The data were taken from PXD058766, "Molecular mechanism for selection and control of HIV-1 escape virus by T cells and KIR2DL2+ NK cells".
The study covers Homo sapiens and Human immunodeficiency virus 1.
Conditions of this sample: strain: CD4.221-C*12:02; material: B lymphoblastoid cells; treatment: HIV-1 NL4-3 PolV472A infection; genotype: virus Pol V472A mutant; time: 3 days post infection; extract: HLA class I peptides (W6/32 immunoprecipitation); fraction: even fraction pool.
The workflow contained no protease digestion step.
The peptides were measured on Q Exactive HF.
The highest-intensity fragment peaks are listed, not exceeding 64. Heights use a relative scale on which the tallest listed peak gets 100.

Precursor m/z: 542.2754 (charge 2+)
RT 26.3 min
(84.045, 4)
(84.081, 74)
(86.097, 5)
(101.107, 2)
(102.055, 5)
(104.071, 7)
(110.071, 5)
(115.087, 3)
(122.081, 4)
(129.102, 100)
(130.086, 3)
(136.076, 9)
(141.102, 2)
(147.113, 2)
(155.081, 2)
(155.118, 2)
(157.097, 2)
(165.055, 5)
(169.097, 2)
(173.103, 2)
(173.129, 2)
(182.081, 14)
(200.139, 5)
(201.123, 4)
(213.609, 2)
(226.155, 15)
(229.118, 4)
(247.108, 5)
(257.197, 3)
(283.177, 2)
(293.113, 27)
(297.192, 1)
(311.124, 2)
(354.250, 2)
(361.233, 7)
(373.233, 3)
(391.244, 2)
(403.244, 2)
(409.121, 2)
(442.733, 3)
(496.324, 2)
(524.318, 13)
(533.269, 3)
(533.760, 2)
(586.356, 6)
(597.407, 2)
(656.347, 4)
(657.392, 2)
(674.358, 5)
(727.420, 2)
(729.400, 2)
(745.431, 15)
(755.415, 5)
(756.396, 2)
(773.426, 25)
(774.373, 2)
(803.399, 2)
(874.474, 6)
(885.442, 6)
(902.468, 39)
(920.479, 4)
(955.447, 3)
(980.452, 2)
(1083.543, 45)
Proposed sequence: KSRNSTVEY
Certainty: very strong
Next best: none
Modifications: none
Share of listed intensity explained: 55%
Bonds covered: 4 of 8
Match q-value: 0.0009
Organism: Homo sapiens
Neutral mass: 1082.536 Da
Order taken from the database: S2-T6
Peak labels: 84.045 = imm(E-H2O), 84.081 = imm(K-NH3), 101.107 = a(1), 102.055 = imm(E), 136.076 = imm(Y), 182.081 = y(1), 293.113 = y(2)-H2O, 311.124 = y(2), 442.733 = b(8)-H2O++, 533.269 = p-H2O++, 533.760 = p-NH3++, 656.347 = b(6)-H2O, 674.358 = b(6), 745.431 = a(7), 755.415 = b(7)-H2O, 756.396 = b(7)-NH3, 773.426 = b(7), 874.474 = a(8), 885.442 = b(8)-NH3, 902.468 = b(8), 955.447 = y(8), 1083.543 = p